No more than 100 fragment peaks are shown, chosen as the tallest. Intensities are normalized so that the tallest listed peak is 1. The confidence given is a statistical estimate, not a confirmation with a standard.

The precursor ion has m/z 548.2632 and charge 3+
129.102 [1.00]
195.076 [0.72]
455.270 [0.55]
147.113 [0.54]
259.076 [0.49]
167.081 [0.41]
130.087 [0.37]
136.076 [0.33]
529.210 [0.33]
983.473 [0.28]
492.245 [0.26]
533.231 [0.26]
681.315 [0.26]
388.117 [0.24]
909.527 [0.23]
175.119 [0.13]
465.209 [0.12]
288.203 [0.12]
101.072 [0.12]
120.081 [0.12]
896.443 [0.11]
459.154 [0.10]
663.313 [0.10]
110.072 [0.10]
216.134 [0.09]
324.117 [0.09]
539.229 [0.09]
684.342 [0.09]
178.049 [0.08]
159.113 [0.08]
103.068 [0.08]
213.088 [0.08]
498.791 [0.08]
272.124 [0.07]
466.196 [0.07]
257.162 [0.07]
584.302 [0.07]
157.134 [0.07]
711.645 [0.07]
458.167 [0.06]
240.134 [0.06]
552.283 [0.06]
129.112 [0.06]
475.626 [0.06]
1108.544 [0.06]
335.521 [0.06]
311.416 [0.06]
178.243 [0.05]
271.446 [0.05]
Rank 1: QM(+15.99)EAALSSKENYQK [0.99]
Calculated monoisotopic mass: 1641.7668 Da
Error: +0.6 ppm
Matched intensity: 56%
Bonds covered: 7 of 13
Species: Homo sapiens
Order taken from the database: Q1-M2, E3-A4, A5-L6, S8-K9, N11-Q13
Matched peaks:
a1 101.072
y1-18 129.102
y1-17 130.087
immonium Y 136.076
y1 147.113
SK internal 216.134
y2-18 257.162
b2-17 259.076
EAA internal 272.124
b3-17 388.117
b4-18 458.167
b4-17 459.154
y8(2+) 492.245
b5-18 529.210
y4 552.283
y10(2+) 584.302
y5-18 663.313
y5 681.315
y12(2+) 684.342
y7 896.443
y8 983.473

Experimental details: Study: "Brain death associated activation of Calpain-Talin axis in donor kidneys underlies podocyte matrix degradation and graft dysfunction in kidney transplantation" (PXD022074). Species of origin: Homo sapiens. The proteins underwent trypsin digestion. Instrument used: Q Exactive HF.